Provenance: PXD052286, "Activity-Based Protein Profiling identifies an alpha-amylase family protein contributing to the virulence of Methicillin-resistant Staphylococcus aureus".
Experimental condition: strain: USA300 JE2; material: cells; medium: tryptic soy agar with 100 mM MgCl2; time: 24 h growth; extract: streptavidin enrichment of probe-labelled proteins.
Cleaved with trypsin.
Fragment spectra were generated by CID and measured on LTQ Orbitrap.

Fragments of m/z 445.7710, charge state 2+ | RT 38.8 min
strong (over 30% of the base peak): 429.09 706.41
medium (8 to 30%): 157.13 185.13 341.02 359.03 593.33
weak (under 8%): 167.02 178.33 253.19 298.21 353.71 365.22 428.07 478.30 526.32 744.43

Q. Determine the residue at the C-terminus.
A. K (lysine).

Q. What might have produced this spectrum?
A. AIIDIFAK
P(correct): 99%
Competing matches: nothing close

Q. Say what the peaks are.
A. 157.13 is a2, 185.13 is b2, 298.21 is b3, 353.71 is y6++, 365.22 is y3, 478.30 is y4, 526.32 is b5, 593.33 is y5, 706.41 is y6, 744.43 is b7